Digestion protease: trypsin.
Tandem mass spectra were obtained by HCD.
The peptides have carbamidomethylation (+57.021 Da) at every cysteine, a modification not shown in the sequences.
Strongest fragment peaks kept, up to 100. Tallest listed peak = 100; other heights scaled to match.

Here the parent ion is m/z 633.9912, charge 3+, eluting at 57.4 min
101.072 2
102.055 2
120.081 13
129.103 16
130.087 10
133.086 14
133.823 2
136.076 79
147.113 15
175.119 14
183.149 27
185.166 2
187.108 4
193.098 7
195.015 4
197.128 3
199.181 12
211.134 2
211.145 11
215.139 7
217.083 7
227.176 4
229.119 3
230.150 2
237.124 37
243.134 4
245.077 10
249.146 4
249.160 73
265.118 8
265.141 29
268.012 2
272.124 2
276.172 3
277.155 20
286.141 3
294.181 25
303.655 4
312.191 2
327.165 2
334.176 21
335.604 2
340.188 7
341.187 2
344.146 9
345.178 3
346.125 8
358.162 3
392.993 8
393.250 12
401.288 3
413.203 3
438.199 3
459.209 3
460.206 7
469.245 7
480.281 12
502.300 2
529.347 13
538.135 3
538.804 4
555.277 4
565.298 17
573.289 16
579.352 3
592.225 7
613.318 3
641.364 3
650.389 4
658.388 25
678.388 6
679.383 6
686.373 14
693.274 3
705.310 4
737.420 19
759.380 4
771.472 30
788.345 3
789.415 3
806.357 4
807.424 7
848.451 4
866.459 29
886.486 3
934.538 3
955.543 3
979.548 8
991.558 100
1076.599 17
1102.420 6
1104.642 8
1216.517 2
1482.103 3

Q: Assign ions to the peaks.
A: 102.055 (Imm-E), 120.081 (Imm-F), 129.103 (y1-H2O), 130.087 (y1-NH3), 136.076 (Imm-Y), 147.113 (y1), 197.128 (y3^2), 237.124 (a2), 265.118 (b2), 276.172 (y2-H2O), 277.155 (y2-NH3), 294.181 (y2), 312.191 (internal-LTP), 340.188 (internal-PIE), 345.178 (internal-SAVS), 346.125 (internal-TDE), 358.162 (internal-DEL), 393.250 (y3), 459.209 (internal-TDEL), 480.281 (y4), 538.804 (y10^2), 579.352 (y5), 592.225 (b5-H2O), 650.389 (y6), 705.310 (b6-H2O), 737.420 (y7), 806.357 (b7-H2O), 848.451 (y8-H2O), 866.459 (y8), 979.548 (y9), 1076.599 (y10)

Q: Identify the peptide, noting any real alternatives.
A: TYTDELTPIESAVSVFK 99%
Further peaks fit a co-eluting peptide: YLGYLEQLLR (2+), giving 175.119 (y1), 334.176 (b3), 401.288 (y3), 529.347 (y4), 658.388 (y5), 771.472 (y6), 934.538 (y7), 991.558 (y8), 1104.642 (y9)